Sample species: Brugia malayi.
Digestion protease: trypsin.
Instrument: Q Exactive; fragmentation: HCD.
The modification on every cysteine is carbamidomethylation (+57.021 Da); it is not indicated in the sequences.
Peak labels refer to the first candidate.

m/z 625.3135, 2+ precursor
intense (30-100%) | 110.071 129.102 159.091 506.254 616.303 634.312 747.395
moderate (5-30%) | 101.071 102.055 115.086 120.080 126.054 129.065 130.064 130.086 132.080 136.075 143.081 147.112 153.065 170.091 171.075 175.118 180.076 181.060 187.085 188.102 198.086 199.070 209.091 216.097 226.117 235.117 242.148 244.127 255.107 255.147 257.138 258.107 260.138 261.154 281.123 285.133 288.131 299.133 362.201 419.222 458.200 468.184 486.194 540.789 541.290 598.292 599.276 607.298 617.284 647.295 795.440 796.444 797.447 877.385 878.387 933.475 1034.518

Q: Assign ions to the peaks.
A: {"147.112": "y1+", "261.154": "y2+", "362.201": "y3+", "419.222": "y4+", "506.254": "y5+", "634.312": "y6+", "747.395": "y7+", "933.475": "y8+", "1034.518": "y9+", "216.097": "b2+", "616.303": "b5+", "129.102": "y1-H2O+", "130.086": "y1-NH3+", "244.127": "y2-NH3+", "617.284": "y6-NH3+", "198.086": "b2-H2O+", "199.070": "b2-NH3+", "299.133": "b3-H2O+", "486.194": "b4-NH3+", "598.292": "b5-H2O+", "599.276": "b5-NH3+", "101.071": "a1+", "188.102": "a2+", "242.148": "internal LQ", "260.138": "internal TW-CO", "288.131": "internal TW", "159.091": "W immonium"}

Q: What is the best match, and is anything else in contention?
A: QSTWLQSGTNK - confident

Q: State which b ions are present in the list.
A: b2 and b5.